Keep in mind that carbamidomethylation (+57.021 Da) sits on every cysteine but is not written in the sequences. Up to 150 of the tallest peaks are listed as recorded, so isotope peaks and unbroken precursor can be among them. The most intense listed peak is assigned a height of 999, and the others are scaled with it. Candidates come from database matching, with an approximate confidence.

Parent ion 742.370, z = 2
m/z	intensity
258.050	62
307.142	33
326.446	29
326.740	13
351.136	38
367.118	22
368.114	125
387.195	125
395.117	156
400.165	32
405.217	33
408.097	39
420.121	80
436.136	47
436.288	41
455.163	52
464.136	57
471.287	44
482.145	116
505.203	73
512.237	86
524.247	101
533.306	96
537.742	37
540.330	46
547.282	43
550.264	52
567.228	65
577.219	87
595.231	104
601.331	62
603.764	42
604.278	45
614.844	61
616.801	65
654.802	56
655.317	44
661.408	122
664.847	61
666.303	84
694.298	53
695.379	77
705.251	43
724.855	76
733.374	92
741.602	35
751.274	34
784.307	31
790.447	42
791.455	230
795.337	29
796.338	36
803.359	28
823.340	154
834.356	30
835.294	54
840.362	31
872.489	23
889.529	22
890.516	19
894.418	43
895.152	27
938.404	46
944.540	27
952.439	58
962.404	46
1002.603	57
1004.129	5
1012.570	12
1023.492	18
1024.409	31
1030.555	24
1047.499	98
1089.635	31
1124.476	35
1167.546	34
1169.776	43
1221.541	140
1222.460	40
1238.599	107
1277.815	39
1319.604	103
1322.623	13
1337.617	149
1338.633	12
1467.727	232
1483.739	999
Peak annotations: 533.306: y5, 661.408: y6, 790.447: y7, 889.529: y8, 1002.603: y9, 1089.635: y10, 258.050: b2, 395.117: b3, 482.145: b4, 595.231: b5, 694.298: b6, 823.340: b7, 1337.617: b12, 872.489: y8-NH3, 464.136: b4-H2O, 577.219: b5-H2O, 1319.604: b12-H2O, 367.118: a3, 666.303: a6, 733.374: p-H2O²⁺, 1483.739: p
Match: CN[-17.0265]HSLVEKPFAAK
P(correct): 75%
Observed mass: 1482.725 Da

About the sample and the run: The sample material stems from Homo sapiens. Proteolysis: trypsin. The instrument used was timsTOF Pro. Charge deconvolution was applied to those fragments whose charge was readable.